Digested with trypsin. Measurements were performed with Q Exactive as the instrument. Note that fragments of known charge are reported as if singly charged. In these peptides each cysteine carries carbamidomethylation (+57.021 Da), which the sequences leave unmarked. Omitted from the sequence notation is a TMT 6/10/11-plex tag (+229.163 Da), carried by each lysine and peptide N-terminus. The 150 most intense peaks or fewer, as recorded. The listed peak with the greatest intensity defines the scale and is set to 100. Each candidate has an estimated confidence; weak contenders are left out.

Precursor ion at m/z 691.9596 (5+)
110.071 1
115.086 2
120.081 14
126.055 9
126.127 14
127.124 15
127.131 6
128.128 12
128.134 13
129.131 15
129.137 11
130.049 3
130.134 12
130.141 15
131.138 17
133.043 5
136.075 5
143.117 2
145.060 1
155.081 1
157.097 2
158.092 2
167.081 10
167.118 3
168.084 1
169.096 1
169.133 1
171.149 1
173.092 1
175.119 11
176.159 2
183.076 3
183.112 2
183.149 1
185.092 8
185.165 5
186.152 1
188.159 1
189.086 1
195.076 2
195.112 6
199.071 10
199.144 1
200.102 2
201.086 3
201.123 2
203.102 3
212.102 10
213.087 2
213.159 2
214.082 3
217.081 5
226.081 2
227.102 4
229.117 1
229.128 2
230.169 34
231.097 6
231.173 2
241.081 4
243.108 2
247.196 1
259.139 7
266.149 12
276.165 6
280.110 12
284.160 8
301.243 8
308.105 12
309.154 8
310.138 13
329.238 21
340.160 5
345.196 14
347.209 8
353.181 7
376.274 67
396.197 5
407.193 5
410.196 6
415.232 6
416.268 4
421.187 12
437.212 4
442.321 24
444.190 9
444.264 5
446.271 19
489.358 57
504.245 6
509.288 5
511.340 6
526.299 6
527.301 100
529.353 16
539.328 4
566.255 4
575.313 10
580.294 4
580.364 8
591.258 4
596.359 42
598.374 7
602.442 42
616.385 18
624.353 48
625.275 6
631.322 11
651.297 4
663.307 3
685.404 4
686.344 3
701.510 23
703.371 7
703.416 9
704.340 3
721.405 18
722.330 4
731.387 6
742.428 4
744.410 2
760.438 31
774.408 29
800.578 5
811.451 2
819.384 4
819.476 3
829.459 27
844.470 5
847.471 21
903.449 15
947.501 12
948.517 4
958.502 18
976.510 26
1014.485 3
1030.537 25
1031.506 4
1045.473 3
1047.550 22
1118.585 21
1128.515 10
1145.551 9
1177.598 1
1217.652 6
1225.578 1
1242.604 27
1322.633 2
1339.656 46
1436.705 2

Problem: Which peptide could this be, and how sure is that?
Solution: VLSSSGSEAAVPSVCFLVPPPNQEAQEAVTR
Reliability: near certain

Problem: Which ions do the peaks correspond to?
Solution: y1 +R = 175.119, y2 +T = 276.165, y4 +AV = 446.271, y5 +E = 575.313, y6 +Q = 703.371, y7 +A = 774.408, y8 +E = 903.449, y9 +Q = 1031.506, y10 +N = 1145.551, y11 +P = 1242.604, y12 +P = 1339.656, y13 +P = 1436.705, b1 +V = 329.238, b2 +L = 442.321, b3 +S = 529.353, b4 +S = 616.385, b5 +S = 703.416, b6 +G = 760.438, b7 +S = 847.471, b8 +E = 976.510, b9 +A = 1047.550, b10 +A = 1118.585, b11 +V = 1217.652, y1-NH3 = 158.092, y2-NH3 = 259.139, y6-NH3 = 686.344, y9-NH3 = 1014.485, y10-NH3 = 1128.515, y11-NH3 = 1225.578, y12-NH3 = 1322.633, b3-H2O = 511.340, b4-H2O = 598.374, b5-H2O = 685.404, b6-H2O = 742.428, b7-H2O = 829.459, b8-H2O = 958.502, a1 = 301.243, a7 = 819.476, a8 = 948.517, int(VPS-H2O) = 266.149, int(VPS) = 284.160, int(PPN) = 309.154, int(PNQ) = 340.160, int(CFL) = 421.187, int(PPNQ) = 437.212, int(PSVC) = 444.190, int(PPNQE) = 566.255, int(PSVCF) = 591.258, int(PPPNQE) = 663.307, int(PSVCFL) = 704.340, immonium F = 120.081, immonium C(cam) = 133.043, intact tag = 230.169, reporter ion = 126.127, reporter ion = 127.124, reporter ion = 127.131, reporter ion = 128.128, reporter ion = 128.134, reporter ion = 129.131, reporter ion = 129.137, reporter ion = 130.134, reporter ion = 130.141, reporter ion = 131.138, intact tag M+1 = 231.173

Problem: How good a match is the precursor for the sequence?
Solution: Against the calculated m/z of 691.9594, the error is +0.3 ppm.

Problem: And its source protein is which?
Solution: Plectin (PLEC, Q15149), residues 978 to 1008.